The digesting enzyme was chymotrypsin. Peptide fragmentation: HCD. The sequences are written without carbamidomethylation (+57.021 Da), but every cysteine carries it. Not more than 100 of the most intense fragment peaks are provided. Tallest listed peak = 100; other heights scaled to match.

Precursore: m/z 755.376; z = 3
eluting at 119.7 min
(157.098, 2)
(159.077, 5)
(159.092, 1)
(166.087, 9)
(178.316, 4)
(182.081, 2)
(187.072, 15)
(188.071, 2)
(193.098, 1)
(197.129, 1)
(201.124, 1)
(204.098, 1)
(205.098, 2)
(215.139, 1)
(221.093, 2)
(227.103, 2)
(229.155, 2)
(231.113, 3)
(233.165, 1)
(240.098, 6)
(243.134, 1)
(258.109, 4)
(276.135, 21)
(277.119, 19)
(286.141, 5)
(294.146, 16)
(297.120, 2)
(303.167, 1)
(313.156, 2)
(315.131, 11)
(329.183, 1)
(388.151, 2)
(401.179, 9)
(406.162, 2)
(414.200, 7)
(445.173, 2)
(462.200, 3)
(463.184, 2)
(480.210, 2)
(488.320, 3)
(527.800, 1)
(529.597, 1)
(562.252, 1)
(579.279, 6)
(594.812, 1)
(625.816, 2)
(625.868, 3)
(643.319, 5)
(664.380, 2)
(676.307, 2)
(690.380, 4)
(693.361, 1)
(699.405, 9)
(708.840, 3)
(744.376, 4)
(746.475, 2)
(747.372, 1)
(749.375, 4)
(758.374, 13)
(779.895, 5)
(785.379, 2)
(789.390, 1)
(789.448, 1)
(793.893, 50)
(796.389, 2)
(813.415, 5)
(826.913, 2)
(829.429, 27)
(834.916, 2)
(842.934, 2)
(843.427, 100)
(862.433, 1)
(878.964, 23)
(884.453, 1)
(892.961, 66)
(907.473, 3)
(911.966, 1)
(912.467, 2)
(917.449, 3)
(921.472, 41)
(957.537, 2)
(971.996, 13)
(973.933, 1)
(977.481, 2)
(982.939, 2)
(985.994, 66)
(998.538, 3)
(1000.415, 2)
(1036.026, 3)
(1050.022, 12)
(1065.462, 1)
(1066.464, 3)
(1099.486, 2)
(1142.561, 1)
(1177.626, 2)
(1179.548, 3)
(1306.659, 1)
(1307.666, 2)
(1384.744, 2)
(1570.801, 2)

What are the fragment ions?
y1 166.09 | y2 294.15 | y4 480.21 | y5 579.28 | y11++ 625.82 | b3 401.18 | b5 676.31 | b6 789.39 | b7 917.45 | b10++ 643.32 | b11++ 708.84 | b12++ 758.37 | b13++ 793.89 | b14++ 843.43 | b15++ 892.96 | b16++ 921.47 | b17++ 985.99 | b18++ 1050.02 | y2-H2O 276.14 | y2-NH3 277.12 | y3-NH3 406.16 | y4-H2O 462.20 | y4-NH3 463.18 | y5-NH3 562.25 | y14-H2O 1570.80 | b13-NH3++ 785.38 | b14-NH3++ 834.92 | b15-NH3++ 884.45 | b16-H2O++ 912.47 | b17-NH3++ 977.48 | internal VG 157.10 | internal GE-CO 159.08 | internal GE 187.07 | internal EQ-H2O 240.10 | internal EQ 258.11 | internal VGE 286.14 | internal GEQ-H2O 297.12 | internal GEQ 315.13 | internal VGEQ 414.20

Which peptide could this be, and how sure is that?
REDFQIQPRDMVAVVGEQF (confidence 0.99)

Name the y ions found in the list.
y1, y2, y4, y5 and y11.